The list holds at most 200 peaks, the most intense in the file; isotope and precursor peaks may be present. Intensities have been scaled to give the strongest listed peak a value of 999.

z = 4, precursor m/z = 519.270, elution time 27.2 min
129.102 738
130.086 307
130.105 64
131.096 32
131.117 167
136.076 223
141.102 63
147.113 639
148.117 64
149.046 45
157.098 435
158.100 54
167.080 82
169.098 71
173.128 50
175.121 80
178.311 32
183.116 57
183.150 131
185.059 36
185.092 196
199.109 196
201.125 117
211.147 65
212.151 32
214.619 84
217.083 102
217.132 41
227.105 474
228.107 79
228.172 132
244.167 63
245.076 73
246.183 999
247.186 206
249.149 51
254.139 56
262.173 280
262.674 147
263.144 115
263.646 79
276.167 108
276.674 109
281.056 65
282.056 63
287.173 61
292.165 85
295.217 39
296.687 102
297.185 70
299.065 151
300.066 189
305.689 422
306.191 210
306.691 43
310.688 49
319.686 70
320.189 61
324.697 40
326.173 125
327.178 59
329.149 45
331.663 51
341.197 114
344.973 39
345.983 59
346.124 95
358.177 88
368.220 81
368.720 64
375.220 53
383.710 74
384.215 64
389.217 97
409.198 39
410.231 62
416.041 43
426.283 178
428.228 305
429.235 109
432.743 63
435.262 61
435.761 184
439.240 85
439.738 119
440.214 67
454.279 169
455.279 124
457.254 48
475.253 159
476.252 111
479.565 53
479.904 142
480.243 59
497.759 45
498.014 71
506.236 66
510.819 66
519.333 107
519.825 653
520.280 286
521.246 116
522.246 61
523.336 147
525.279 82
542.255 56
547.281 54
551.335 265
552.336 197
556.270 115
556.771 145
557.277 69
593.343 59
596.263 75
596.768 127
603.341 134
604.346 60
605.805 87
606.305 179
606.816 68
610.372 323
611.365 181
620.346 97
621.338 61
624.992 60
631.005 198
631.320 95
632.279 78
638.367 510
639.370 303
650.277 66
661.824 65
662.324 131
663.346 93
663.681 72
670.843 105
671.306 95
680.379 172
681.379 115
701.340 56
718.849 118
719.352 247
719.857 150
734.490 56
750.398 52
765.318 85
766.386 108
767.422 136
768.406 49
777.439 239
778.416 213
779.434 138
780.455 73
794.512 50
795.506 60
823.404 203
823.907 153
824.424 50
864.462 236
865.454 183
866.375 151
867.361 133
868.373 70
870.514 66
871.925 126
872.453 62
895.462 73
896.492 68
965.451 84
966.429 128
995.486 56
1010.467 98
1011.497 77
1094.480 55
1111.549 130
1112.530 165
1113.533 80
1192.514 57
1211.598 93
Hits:
1. SPSRPLPEVTDEYKNDVK | 0.99
Mods: none | Formula: C90H144N24O32 | Calculated monoisotopic mass: 2073.0378 Da | Matched intensity: 38% | Taxon: Mus musculus | Precursor neutral mass: 2073.051 Da | Order not shown by the fragments: S1-P2, S3-R4, P7-E8, T10-D11, Y13-K14, N15-D16
Assignments: y1-H2O at 129.102, y1-NH3 at 130.086, y1-H2O M+1 at 130.105, imm(Y) at 136.076, y1 at 147.113, y1 M+1 at 148.117, a2 at 157.098, a2 M+1 at 158.100, b2-H2O at 167.080, b2 at 185.092, b4²⁺ at 214.619, y2-H2O at 228.172, y2 at 246.183, y2 M+1 at 247.186, b5-H2O²⁺ at 254.139, b5²⁺ at 263.144, b5²⁺ M+1 at 263.646, b6²⁺ at 319.686, internal PEV at 326.173, internal PEV M+1 at 327.178, internal NDV at 329.149, internal PSR at 341.197, internal TDE at 346.124, y6²⁺ at 383.710, y6²⁺ M+1 at 384.215, b4 at 428.228, b4 M+1 at 429.235, internal SRPL at 454.279, y4 at 475.253, y12³⁺ at 479.565, b5 at 525.279, internal PSRPL at 551.335, internal PSRPL M+1 at 552.336, y9²⁺ at 556.270, y9²⁺ M+1 at 556.771, y9²⁺ M+2 at 557.277, y10²⁺ at 605.805, a6 at 610.372, b6-NH3 at 621.338, b6 at 638.367, b6 M+1 at 639.370, y12²⁺ at 718.849, y13-H2O²⁺ at 766.386, b8 at 864.462, y7 at 895.462

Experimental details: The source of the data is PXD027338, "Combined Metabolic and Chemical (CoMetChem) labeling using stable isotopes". Sample organism: Mus musculus. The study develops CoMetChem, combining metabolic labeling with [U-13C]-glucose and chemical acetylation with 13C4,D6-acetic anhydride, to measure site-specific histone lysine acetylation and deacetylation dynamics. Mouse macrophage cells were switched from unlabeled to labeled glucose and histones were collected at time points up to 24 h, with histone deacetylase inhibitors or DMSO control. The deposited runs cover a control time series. The sample: strain: RAW 264.7; material: histones from macrophage cell nuclei; extract: acid extraction, chemical acetylation with 13C4,D6-acetic anhydride, tryptic digest; method: nano-LC-MS/MS, Orbitrap, DDA with inclusion list. The sample was digested using trypsin. Fragmentation by HCD.